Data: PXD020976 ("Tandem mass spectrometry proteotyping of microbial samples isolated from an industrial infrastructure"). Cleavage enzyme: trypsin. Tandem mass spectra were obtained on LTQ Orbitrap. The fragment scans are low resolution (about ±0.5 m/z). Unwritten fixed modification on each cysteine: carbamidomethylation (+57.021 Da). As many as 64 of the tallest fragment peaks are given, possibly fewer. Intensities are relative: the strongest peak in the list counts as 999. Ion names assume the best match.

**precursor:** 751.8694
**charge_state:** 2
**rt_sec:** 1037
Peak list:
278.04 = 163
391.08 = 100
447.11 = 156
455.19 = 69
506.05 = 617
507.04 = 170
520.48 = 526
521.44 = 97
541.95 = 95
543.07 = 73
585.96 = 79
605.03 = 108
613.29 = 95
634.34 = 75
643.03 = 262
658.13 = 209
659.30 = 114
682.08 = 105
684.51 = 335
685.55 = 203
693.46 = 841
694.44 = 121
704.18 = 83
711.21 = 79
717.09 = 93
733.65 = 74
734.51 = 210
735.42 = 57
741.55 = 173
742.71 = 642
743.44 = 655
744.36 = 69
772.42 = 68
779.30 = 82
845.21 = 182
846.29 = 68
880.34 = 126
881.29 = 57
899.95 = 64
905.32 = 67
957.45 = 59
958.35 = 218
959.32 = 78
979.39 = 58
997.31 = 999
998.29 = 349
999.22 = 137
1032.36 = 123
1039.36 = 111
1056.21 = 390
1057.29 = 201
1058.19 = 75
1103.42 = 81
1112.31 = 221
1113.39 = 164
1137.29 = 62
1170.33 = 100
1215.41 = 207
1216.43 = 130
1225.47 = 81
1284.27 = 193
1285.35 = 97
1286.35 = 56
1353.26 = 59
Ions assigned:
ion	m/z
y4	447.11
y6 +PN	658.13
y9 +PNK	997.31
y10 +D	1112.31
y11 +L	1225.47
y11²⁺	613.29
b2 +YN	278.04
b3 +L	391.08
b4 +D	506.05
b6 +PN	717.09
b7 +K	845.21
b9 +PN	1056.21
b12²⁺ +PMT	693.46
y9-H2O	979.39
b5-NH3	585.96
b9-NH3	1039.36
parent-H2O²⁺	742.71
b4 iso1	507.04
y6 iso1	659.30
b7 iso1	846.29
y9 iso1	998.29
b9 iso1	1057.29
y10 iso1	1113.39
Proposed peptides:
1) YNLDPNKPNPMTV (prob. 99%)
PTMs: none
Calculated monoisotopic mass: 1501.7235 Da
Measured neutral mass: 1501.724 Da
Order not shown by the fragments: Y1-N2, P5-N6, P8-N9, P10-T12